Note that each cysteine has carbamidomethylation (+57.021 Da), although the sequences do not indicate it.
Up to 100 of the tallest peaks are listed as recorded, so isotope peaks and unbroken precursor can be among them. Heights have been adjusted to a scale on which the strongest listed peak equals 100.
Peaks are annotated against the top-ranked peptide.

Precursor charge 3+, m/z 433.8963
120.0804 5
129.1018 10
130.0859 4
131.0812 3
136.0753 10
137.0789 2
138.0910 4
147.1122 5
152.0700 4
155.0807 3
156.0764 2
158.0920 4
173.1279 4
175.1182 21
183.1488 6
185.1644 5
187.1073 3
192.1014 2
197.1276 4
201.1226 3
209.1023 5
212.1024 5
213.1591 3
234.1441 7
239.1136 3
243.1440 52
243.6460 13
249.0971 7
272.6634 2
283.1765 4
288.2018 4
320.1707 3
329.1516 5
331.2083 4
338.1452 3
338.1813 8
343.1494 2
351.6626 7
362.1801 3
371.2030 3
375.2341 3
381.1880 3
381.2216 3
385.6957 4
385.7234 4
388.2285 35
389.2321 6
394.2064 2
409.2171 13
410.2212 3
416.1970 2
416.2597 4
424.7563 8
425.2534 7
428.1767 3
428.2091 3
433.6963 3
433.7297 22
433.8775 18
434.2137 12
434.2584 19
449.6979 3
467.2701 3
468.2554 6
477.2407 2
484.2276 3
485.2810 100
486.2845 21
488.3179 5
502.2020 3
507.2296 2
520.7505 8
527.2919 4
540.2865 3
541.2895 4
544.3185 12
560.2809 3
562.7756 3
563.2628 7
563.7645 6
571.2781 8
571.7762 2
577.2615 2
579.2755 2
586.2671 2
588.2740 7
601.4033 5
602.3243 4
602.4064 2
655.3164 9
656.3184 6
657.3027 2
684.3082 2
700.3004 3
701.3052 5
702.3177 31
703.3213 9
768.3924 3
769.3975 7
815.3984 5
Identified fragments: none
Best match: no confident match

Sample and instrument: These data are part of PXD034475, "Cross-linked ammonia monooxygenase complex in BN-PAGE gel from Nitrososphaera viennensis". Organism of origin: Nitrososphaera viennensis EN76. The sample: strain: EN76; material: membrane protein complex (ammonia monooxygenase band); treatment: DSSO cross-linking; medium: freshwater medium with ammonium chloride and pyruvate, continuous culture; extract: DDM membrane extract, BN-PAGE band 7. Protease for the digest: trypsin. These are HCD spectra acquired on Q Exactive HF.